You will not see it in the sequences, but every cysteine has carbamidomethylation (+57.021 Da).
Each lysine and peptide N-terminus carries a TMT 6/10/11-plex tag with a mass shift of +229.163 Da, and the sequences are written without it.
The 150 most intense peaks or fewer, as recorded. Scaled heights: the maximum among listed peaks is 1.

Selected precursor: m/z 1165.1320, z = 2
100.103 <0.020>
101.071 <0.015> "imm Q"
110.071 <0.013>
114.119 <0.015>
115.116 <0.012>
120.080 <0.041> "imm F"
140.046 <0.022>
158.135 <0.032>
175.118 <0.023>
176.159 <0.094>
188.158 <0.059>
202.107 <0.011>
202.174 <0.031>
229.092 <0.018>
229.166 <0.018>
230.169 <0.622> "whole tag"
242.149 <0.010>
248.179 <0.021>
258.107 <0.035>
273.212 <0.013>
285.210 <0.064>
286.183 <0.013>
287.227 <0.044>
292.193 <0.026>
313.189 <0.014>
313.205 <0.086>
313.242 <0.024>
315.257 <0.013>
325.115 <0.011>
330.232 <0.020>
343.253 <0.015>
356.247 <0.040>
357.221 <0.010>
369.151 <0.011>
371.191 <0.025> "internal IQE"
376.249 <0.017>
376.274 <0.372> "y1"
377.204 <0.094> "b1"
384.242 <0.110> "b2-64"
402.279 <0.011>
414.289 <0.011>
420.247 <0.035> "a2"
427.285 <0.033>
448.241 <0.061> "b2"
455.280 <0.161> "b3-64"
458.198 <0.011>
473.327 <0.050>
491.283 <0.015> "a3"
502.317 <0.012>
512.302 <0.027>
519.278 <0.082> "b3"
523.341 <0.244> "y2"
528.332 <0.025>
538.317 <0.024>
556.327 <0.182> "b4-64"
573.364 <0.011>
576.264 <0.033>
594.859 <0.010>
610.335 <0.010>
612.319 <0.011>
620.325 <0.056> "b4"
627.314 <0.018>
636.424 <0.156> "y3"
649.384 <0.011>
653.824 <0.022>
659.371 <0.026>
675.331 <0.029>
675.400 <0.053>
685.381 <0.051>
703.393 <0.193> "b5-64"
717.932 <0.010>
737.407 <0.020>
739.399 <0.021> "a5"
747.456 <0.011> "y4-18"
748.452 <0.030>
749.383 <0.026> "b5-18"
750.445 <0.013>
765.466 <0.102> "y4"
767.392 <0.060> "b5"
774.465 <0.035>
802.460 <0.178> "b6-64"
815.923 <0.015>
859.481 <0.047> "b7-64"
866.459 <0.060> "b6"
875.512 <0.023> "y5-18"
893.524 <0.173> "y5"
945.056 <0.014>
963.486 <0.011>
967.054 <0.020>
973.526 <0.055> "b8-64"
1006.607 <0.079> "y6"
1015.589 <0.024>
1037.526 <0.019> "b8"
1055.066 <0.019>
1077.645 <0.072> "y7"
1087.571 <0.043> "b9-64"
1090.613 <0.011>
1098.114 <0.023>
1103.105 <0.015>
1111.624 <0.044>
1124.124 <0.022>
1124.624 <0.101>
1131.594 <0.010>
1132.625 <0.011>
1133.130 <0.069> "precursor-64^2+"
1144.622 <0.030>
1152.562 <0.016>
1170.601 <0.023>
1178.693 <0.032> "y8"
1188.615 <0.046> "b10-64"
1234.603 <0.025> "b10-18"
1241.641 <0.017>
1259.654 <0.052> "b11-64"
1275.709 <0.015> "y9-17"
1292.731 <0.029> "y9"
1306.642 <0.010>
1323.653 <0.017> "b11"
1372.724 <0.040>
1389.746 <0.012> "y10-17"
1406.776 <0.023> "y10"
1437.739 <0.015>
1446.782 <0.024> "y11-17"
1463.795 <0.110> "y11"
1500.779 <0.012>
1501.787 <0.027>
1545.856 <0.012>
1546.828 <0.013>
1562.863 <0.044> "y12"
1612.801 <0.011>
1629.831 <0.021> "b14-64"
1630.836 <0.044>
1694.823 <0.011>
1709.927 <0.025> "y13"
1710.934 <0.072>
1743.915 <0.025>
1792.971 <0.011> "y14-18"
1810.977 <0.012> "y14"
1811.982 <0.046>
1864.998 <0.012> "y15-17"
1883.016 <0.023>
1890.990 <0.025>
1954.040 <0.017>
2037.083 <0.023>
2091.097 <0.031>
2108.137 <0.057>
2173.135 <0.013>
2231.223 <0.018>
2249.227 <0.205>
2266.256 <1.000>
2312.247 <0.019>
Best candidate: M(+15.99)AATFVGNNTAIQELFK (99%)
Elemental formula: C99[13C]8H171N23[15N]2O30S
Calculated mass: 2328.2553 Da
Residues whose order the peaks leave open: none

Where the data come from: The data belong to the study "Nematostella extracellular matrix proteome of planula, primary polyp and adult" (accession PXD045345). Species: Nematostella vectensis. Conditions of this sample: material: decellularized mesoglea (extracellular matrix). Proteins were digested with trypsin. Tandem mass spectra were obtained on Q Exactive.